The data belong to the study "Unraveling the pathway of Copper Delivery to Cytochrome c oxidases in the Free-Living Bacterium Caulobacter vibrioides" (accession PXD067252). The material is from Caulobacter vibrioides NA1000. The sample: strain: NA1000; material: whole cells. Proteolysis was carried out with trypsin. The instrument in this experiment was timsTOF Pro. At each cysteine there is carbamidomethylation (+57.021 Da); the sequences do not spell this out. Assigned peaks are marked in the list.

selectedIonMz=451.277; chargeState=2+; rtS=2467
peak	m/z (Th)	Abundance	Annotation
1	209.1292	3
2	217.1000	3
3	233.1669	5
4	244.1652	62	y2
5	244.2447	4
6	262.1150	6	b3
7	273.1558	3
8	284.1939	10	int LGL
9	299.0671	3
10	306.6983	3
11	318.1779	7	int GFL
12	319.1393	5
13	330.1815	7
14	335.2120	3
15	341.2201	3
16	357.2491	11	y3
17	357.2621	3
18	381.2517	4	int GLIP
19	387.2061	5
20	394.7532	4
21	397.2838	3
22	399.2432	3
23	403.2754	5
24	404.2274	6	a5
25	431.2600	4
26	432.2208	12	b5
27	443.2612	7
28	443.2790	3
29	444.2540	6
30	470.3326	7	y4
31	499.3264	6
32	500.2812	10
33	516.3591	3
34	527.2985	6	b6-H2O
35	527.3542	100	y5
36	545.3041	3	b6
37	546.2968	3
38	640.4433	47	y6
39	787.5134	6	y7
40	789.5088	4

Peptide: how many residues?
Number of residues: 9.

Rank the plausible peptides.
{"GGFLGLIPK": "99%"}

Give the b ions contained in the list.
b3, b5 and b6.

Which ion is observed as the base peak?
mz=527.3542; ion=y5; description=the last 5 residues (GLIPK), charge 1+

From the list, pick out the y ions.
y2, y3, y4, y5, y6 and y7.